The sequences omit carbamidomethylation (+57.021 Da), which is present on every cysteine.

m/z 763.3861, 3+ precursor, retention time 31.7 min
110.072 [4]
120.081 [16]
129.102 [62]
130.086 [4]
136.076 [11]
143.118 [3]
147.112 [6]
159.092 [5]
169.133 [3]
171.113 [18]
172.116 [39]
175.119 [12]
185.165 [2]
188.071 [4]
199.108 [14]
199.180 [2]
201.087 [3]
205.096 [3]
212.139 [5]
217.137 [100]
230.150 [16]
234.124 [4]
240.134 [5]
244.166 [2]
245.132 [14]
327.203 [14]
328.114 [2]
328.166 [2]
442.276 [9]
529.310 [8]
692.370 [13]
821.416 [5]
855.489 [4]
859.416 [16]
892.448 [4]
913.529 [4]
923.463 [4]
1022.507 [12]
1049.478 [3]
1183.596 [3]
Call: MIPTKPMVVETFAEYSPLGR with a sodium ion in place of a proton (+21.982 Da) (unlocalised) (40%)
What each peak is:
110.072 [4] "?"
120.081 [16] "F immonium"
129.102 [62] "?"
130.086 [4] "?"
136.076 [11] "Y immonium"
143.118 [3] "int LG-CO"
147.112 [6] "?"
159.092 [5] "?"
169.133 [3] "?"
171.113 [18] "int LG"
172.116 [39] "?"
175.119 [12] "y1"
185.165 [2] "?"
188.071 [4] "?"
199.108 [14] "int PT"
199.180 [2] "?"
201.087 [3] "int AE"
205.096 [3] "?"
212.139 [5] "int TK-H2O"
217.137 [100] "a2"
230.150 [16] "int TK"
234.124 [4] "?"
240.134 [5] "?"
244.166 [2] "?"
245.132 [14] "b2"
327.203 [14] "int PTK"
328.114 [2] "?"
328.166 [2] "int PMV"
442.276 [9] "y4"
529.310 [8] "y5"
692.370 [13] "y6"
821.416 [5] "y7"
855.489 [4] "?"
859.416 [16] "y15++"
892.448 [4] "y8"
913.529 [4] "?"
923.463 [4] "y16++"
1022.507 [12] "y18++"
1049.478 [3] "?"
1183.596 [3] "?"

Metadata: Protease used: trypsin. The data come from Q Exactive.